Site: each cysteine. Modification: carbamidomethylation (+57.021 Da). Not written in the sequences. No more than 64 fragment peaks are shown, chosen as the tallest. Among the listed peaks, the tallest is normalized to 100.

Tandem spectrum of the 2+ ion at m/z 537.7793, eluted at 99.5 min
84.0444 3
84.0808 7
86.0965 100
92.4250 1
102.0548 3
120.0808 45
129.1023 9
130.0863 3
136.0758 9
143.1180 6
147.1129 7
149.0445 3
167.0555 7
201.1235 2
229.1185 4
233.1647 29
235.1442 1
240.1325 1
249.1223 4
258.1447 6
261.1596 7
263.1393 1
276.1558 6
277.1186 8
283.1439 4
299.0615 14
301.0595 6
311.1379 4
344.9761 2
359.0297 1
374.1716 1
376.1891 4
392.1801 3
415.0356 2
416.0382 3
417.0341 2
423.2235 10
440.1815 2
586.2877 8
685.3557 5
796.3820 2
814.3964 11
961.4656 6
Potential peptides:
1. IFEVYFEK: 0.99
Mods: none; Precursor mass error: +0.6 ppm; Bond coverage: 7 of 7; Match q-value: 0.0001; Protein: Magnesium transport protein CorA (corA, O25901); Protein positions: 139-146; Observed mass: 1073.544 Da; Order not shown by the fragments: none
Marked peaks:
86.0965,L/I immonium
120.0808,F immonium
233.1647,a2
814.3964,y6
423.2235,y3
129.1023,y1-H2O
136.0758,Y immonium
586.2877,y4
277.1186,int FE
147.1129,y1
261.1596,b2
84.0808,K-NH3 immonium
276.1558,y2
961.4656,y7
258.1447,y2-H2O
685.3557,y5
229.1185,int EV
311.1379,int YF
249.1223,int FE-CO
283.1439,int YF-CO
376.1891,int FEV
130.0863,y1-NH3
392.1801,int EVY
84.0444,E-H2O immonium
102.0548,E immonium
440.1815,int YFE
796.3820,y6-H2O
201.1235,int EV-CO
374.1716,int EVY-H2O
235.1442,int VY-CO
263.1393,int VY

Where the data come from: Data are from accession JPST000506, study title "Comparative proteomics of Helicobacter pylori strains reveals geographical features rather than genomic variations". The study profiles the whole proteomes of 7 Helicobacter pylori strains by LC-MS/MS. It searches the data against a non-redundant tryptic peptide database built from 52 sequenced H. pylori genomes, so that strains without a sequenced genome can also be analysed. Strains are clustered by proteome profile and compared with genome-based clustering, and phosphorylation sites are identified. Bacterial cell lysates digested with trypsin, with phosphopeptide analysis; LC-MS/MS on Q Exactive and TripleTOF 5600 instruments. Conditions of this sample: organism: Helicobacter pylori. Protein digestion was performed with trypsin.